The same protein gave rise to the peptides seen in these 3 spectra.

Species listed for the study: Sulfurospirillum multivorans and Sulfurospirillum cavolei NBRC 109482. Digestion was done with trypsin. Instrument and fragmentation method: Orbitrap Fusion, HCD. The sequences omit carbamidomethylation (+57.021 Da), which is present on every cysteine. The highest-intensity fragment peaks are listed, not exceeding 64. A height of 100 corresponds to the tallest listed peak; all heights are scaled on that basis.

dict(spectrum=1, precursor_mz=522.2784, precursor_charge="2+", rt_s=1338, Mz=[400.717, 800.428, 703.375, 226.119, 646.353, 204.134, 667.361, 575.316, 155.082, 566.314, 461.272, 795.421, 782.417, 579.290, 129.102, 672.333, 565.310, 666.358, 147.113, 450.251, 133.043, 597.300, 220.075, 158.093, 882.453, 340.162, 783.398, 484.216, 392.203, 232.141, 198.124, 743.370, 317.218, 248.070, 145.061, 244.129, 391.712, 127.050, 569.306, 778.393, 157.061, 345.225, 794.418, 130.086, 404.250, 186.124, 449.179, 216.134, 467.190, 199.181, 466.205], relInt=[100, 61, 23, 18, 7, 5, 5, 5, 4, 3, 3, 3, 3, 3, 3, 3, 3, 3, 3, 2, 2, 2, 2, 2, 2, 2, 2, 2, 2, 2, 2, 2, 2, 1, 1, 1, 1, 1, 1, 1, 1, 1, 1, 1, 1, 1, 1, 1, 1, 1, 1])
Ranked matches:
- GSVPGANGSLGK [very strong]
Identified fragments:
y1	147.113
y2	204.134
y3	317.218
y4	404.250
y5	461.272
y6	575.316
y7	646.353
y8	703.375
y9	800.428
y9++	400.717
y10++	450.251
b2	145.061
b3	244.129
y1-H2O	129.102
y1-NH3	130.086
y2-H2O	186.124
y9-H2O	782.417
y9-NH3	783.398
y9-H2O++	391.712
y9-NH3++	392.203
b2-H2O	127.050
b3-H2O	226.119
a3	216.134
internal PG	155.082
internal PGAN	340.162
internal PGANGS	484.216

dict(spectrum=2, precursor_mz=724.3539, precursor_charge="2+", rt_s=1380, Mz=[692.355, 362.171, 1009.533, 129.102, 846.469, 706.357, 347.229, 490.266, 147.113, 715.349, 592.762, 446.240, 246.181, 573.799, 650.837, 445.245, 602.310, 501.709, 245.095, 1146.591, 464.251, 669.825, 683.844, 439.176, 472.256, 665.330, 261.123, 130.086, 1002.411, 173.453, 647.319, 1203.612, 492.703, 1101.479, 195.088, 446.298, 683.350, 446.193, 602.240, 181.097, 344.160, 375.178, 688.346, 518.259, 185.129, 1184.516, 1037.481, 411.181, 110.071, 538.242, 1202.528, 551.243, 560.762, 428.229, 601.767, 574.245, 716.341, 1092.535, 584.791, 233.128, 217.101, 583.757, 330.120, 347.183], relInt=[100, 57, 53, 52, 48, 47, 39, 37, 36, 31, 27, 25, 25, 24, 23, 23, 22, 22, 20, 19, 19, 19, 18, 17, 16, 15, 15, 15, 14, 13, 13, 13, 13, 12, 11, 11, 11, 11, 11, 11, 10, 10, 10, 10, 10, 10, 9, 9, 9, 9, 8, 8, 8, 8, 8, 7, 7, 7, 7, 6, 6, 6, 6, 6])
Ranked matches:
- M[+15.9949]PGHYGNTQVTVK [very strong]
Identified fragments:
y1	147.113
y2	246.181
y3	347.229
y4	446.298
y8	846.469
y9	1009.533
y10	1146.591
y10++	573.799
y11	1203.612
y11++	602.310
y12++	650.837
b2	245.095
b4	439.176
b5	602.240
b9	1002.411
b9++	501.709
b10	1101.479
b10++	551.243
b11	1202.528
b11++	601.767
y1-H2O	129.102
y1-NH3	130.086
b2-CH4SO	181.097
b4-CH4SO	375.178
b5-CH4SO	538.242
b9-H2O++	492.703
b10-CH4SO	1037.481
b11-H2O	1184.516
b11-H2O++	592.762
a2	217.101
a4	411.181
a5	574.245
parent-CH4SO++	692.355
parent-H2O++	715.349
internal GH	195.088
imm(H)	110.071

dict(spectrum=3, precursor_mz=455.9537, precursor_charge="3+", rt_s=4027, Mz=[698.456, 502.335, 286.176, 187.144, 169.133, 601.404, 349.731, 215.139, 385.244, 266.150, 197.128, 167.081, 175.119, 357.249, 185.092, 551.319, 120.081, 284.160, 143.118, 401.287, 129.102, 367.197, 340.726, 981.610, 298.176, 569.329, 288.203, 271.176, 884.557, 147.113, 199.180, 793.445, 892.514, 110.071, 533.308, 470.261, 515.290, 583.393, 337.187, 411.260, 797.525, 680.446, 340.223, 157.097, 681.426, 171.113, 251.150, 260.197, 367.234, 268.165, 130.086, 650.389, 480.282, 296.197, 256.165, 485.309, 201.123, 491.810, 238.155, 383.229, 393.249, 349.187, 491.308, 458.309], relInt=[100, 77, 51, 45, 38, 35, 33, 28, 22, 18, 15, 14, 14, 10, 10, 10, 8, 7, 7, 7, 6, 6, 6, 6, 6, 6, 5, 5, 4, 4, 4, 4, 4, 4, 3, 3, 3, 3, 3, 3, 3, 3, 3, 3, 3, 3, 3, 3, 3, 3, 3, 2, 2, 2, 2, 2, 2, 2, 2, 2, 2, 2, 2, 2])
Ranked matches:
- TIAVPSVPVTLLR [very strong]
Identified fragments:
y1	175.119
y2	288.203
y3	401.287
y4	502.335
y5	601.404
y6	698.456
y6++	349.731
y7	797.525
y8	884.557
y9	981.610
y9++	491.308
b2	215.139
b3	286.176
b4	385.244
b6	569.329
y2-NH3	271.176
y4-NH3	485.309
y5-H2O	583.393
y6-H2O	680.446
y6-NH3	681.426
y6-H2O++	340.726
b2-H2O	197.128
b3-H2O	268.165
b4-H2O	367.234
b6-H2O	551.319
b7-H2O	650.389
a2	187.144
a4	357.249
internal AV-CO	143.118
internal PS-CO	157.097
internal PS-H2O	167.081
internal AV	171.113
internal PS	185.092
internal VT	201.123
internal VPS-H2O	266.150
internal VPS	284.160
internal VPV	296.197
internal PVT	298.176
internal VPSV	383.229
internal PVTL	411.260
internal PSVPV	480.282
y9++ isotope	491.810

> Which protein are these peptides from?
50S ribosomal protein L3 (SMUL_2703, A0AA86ANU7, Sulfurospirillum multivorans).

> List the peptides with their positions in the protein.
TIAVPSVPVTLLR (13-25), MPGHYGNTQVTVK (147-159), GSVPGANGSLGK (176-187).

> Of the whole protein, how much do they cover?
38 of 192 residues covered (20%).